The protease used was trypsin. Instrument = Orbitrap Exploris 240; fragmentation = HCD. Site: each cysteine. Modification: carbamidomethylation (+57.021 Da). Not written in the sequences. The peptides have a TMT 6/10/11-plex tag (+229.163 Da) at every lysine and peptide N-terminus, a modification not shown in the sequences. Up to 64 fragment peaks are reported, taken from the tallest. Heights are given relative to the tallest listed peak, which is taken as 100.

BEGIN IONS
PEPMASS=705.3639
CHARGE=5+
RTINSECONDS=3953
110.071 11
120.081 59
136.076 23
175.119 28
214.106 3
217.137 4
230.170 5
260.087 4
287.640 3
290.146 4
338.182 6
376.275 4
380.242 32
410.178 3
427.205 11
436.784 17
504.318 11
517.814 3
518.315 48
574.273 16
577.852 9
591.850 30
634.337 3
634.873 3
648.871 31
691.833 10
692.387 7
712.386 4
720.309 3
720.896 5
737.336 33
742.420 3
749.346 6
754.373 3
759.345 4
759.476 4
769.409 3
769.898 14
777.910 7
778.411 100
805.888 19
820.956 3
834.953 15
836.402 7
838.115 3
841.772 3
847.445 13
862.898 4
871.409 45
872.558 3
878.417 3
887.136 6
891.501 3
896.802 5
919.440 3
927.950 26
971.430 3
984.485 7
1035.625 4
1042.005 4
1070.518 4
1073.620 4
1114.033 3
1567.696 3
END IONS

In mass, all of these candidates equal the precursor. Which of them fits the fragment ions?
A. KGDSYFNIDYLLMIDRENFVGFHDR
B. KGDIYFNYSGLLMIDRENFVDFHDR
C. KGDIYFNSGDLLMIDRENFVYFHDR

C. Matches (b and y ions) = 10 for A, 15 for B and 31 for C.

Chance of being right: 99%
Fragment annotation:
110.071 imm. H
120.081 imm. F
136.076 imm. Y
175.119 y1
214.106 y3(2+)
230.170 whole tag
260.087 SGD internal
287.640 y4(2+)
290.146 y2
380.242 b3(2+)
410.178 y3-17
427.205 y3
436.784 b4(2+)
518.315 b5(2+)
574.273 y4
591.850 b6(2+)
648.871 b7(2+)
691.833 y10(2+)
692.387 b8(2+)
712.386 b9-17(2+)
720.309 y5-17
720.896 b9(2+)
737.336 y5
749.346 y11(2+)
759.476 b3
769.409 b10-18(2+)
769.898 b10-17(2+)
778.411 b10(2+)
805.888 y12(2+)
834.953 b11(2+)
836.402 y6
847.445 b18(3+)
862.898 y13-17(2+)
871.409 y13(2+)
872.558 b4
891.501 b12(2+)
919.440 y14-17(2+)
927.950 y14(2+)
984.485 y15(2+)
1035.625 b5
1042.005 y16(2+)
1070.518 y17(2+)
1114.033 y18(2+)